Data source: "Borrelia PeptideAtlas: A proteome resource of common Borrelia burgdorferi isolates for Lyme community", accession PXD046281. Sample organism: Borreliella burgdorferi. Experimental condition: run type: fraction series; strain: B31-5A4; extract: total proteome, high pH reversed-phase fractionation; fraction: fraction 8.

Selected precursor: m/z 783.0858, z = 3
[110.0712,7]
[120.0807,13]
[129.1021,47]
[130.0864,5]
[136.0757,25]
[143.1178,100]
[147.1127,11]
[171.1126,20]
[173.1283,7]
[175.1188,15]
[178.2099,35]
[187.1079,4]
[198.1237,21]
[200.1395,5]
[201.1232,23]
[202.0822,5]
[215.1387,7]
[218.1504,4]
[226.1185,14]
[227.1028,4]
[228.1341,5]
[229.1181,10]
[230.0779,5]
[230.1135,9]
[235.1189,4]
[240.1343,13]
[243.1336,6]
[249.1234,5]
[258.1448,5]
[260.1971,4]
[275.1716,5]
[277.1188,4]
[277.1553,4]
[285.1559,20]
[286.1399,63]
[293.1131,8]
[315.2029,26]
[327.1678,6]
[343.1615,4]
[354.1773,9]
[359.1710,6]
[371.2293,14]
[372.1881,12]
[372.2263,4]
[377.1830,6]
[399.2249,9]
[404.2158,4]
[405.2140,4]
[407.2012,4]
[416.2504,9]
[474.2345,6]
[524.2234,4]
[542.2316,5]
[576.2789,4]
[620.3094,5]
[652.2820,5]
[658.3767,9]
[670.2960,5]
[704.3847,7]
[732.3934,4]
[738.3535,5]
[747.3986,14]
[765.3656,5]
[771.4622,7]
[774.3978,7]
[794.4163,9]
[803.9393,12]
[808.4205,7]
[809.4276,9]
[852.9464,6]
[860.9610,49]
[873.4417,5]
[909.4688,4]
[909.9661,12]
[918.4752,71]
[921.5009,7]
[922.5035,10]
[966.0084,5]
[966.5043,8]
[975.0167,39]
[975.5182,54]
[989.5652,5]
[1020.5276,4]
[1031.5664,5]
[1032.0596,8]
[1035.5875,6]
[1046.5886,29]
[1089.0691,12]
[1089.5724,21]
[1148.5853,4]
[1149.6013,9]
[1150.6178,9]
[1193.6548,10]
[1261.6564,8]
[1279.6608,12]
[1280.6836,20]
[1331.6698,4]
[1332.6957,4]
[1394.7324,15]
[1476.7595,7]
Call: none found
Precursor neutral mass: 2346.236 Da